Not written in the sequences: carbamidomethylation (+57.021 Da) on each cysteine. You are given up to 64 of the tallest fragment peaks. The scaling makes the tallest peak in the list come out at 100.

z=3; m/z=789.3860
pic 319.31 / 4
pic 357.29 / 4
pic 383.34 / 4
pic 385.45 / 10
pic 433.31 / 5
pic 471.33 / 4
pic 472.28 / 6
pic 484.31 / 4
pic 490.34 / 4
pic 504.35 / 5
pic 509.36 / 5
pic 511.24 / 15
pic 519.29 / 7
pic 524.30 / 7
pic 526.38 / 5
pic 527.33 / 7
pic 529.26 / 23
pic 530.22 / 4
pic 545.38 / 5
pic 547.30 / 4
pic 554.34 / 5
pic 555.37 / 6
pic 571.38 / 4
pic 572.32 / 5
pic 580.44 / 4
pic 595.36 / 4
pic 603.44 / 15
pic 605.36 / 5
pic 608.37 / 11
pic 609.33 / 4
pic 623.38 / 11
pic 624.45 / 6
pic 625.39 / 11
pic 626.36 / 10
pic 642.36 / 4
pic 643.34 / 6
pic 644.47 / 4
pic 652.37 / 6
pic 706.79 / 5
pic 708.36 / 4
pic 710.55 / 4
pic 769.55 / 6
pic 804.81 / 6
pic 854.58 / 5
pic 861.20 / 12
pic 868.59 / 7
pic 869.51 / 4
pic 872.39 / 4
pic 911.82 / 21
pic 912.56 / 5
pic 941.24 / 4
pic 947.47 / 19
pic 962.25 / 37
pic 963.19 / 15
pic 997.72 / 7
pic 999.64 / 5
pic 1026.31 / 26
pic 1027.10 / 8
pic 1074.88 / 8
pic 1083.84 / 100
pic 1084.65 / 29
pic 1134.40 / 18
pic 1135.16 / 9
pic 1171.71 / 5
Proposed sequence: VTDGATTLLYCGDMVPTSTHVK [99%]
Molecular formula: C101H164N26O35S2; Monoisotopic mass: 2365.1294 Da; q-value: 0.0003; Protein: Putative metal-dependent hydrolase (Bd2896, Q6MJ87); Residues: 201-222; Residues the ladder does not order: Y10-C11, G12-D13, P16-T17, H20-K22
Ion assignments: y3 = 383.34, y7^2 or y11-H2O^3 = 385.45, y4 = 484.31, b6-H2O = 527.33, b6 = 545.38, y5-NH3 = 554.34, y5 = 571.38, y16^3 = 608.37, y7 = 769.55, y15^2 = 861.20, y8 = 868.59, y8 M+1 = 869.51, b9 = 872.39, y16^2 = 911.82, y17^2 = 962.25, y18^2 = 997.72, y9 = 999.64, y19^2 = 1026.31, y20^2 = 1083.84, y21^2 = 1134.40, y11 = 1171.71

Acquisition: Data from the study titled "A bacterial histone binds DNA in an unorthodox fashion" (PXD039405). The sample: organism: Bdellovibrio bacteriovorus; material: cells; extract: sucrose gradient top fraction (soluble cytosolic proteins); method: LTQ Orbitrap Velos, CID, 120 min stepped gradient. Protease: trypsin. The data were collected using CID fragmentation. MS2 resolution: low (0.5 m/z tolerance).